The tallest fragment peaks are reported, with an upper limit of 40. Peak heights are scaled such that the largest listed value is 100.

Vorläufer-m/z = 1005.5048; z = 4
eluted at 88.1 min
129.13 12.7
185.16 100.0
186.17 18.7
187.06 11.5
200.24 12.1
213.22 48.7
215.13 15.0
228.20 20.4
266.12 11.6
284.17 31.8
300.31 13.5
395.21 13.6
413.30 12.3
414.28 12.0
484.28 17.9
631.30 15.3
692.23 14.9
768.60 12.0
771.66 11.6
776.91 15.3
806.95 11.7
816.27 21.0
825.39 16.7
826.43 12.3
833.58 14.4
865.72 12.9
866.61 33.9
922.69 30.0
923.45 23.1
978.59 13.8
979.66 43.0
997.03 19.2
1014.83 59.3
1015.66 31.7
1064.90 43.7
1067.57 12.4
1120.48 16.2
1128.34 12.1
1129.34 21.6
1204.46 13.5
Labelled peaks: {"y2 +HK": 284.17, "y3 +E": 413.30, "y4 +A": 484.28, "y5 +F": 631.30, "y7 +GH": 825.39, "y16++": 922.69, "y18++ +AL": 1014.83, "y20++ +QV": 1128.34, "b2 +IV": 213.22, "b3 +S": 300.31, "b4++ +E": 215.13, "b11": 1204.46, "b16++": 833.58, "y1-H2O": 129.13, "y2-H2O": 266.12, "a2": 185.16, "y3-H2O or b7++": 395.21}
Top candidate: IVSEFGRDANDTGSTDVQVALLTAQINHLQGHFAEHK (confidence 0.60) or IVSEFGRGENDSGSTEVQVALLTAQINHLQGHFAEHK (confidence 0.25)
Observed mass: 4017.990 Da

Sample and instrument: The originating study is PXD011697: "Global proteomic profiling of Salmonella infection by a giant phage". The sample: organism: Salmonella enterica serovar Typhimurium; material: cells; medium: M9CA medium with glucose. The proteins had been digested by trypsin. Note that the instrument was Orbitrap Fusion Lumos. Expect fragment mass errors of up to 0.5 m/z.